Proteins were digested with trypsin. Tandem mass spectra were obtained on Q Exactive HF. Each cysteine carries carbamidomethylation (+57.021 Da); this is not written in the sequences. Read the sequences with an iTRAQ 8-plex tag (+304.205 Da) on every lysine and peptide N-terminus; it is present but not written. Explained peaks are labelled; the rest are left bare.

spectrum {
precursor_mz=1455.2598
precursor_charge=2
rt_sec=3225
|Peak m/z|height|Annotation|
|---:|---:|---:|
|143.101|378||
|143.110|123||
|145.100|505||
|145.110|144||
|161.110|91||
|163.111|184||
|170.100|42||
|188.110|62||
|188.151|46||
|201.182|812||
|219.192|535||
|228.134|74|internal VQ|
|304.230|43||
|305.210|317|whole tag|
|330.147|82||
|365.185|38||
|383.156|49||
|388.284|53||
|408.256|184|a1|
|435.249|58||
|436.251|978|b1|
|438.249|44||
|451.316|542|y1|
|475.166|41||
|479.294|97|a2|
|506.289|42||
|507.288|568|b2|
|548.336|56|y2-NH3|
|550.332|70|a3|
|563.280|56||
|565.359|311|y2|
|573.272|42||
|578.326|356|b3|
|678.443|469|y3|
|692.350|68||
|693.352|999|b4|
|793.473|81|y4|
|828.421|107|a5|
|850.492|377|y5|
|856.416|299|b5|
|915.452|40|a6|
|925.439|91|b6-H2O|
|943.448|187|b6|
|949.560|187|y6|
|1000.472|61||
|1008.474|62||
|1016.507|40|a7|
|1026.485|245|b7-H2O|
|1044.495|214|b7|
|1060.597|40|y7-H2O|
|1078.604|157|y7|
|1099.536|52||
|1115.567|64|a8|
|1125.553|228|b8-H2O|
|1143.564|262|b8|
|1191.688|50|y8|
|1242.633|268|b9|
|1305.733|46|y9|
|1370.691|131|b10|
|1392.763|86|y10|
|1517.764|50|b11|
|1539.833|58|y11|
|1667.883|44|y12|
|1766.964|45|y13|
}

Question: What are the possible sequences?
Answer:
#1 MAADYSTVVQFSNIEVGDLNK - 99%

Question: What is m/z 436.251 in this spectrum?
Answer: At m/z 436.251: b1, corresponding to the first residue (M), charge 1+.